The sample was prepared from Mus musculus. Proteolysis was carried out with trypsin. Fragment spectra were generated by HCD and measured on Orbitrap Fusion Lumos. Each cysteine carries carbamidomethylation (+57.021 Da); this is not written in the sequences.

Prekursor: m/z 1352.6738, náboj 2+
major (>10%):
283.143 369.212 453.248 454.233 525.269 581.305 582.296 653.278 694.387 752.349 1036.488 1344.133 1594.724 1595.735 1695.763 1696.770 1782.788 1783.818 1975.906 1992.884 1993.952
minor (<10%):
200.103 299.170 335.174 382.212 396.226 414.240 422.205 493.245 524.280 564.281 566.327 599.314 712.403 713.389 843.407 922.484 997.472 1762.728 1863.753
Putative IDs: {"QATLGAGLPISTPCTTVNK[Acetyl]VCASGMK": 0.90}
Explained intensity: 63%; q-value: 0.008; Source protein: Acetyl-CoA acetyltransferase, mitochondrial (Acat1, Q8QZT1); Protein positions: 103-128; Organism: Mus musculus; Precursor neutral mass: 2703.333 Da; Order not fixed by the main ion series: Q1-A2, T3-L4, G5-G7, P9-I10, P13-V17, N18-K19, G24-K26
Peak identities:
- b(2), 200.10
- b(3)-H2O, 283.14
- internal-LGAG, 299.17
- y(3), 335.17
- b(4)-H2O, 396.23
- b(4), 414.24
- y(4), 422.21
- b(5)-H2O, 453.25
- b(5)-NH3, 454.23
- y(5), 493.25
- b(6)-H2O, 524.28
- b(6)-NH3, 525.27
- b(7)-H2O, 581.31
- b(7)-NH3, 582.30
- b(7), 599.31
- y(6), 653.28
- b(8)-H2O, 694.39
- b(8), 712.40
- y(7), 752.35
- y(9), 1036.49
- y(14), 1594.72
- y(14) isotope, 1595.74
- y(15), 1695.76
- y(15) isotope, 1696.77
- y(16), 1782.79
- y(18)-NH3, 1975.91